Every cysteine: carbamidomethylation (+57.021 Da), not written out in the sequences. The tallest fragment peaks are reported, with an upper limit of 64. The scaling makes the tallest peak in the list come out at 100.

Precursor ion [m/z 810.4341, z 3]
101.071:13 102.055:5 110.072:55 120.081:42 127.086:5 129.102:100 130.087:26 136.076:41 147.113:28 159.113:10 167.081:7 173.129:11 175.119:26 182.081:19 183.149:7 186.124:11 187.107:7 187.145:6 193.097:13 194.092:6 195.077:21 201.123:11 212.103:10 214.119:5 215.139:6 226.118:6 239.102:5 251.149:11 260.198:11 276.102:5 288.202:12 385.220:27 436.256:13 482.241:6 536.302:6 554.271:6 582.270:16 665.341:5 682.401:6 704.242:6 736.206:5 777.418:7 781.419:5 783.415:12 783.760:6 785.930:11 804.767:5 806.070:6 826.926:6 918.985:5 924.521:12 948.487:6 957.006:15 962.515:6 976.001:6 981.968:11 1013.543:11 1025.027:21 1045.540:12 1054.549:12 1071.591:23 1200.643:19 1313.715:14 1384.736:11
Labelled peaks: y1 (147.113), y2 (260.198), y5 (682.401), y7 (924.521), y8 (1071.591), y8^2 (536.302), y9 (1200.643), y10 (1313.715), y11 (1384.736), y13^2 (785.930), y16^2 (957.006), y17^2 (1013.543), b2 (276.102), b9 (1045.540), y1-18 (129.102), y1-17 (130.087), y8-17 (1054.549), y13-17^2 (777.418), y16-17^2 (948.487), b2-64 (212.103), b3-17^2 (194.092), a1 (101.071), precursor-17^3 (804.767), VS-28 internal (159.113), NV-28 internal (186.124), VS internal (187.107), NV internal (214.119), HI internal (251.149), E immonium (102.055), H immonium (110.072), F immonium (120.081)
Possible sequences:
- QM[Oxidation]KLENVSVALEFLEREHIK: 99%
Modifications: oxidation on M2
Molecular formula: C107H177N29O33S
Precursor mass error: +0.8 ppm
Intensity explained: 59%
Source protein: Filamin-C (FLNC, Q14315)
Position in protein: 94-113
Precursor neutral mass: 2428.280 Da

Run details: Source organism: Homo sapiens. Sample conditions: material: primary fibroblasts; treatment: interleukin 1-beta; extract: cytoplasmic fraction; method: Q Exactive, data-dependent, label-free. enzyme=trypsin. Fragmentation | HCD.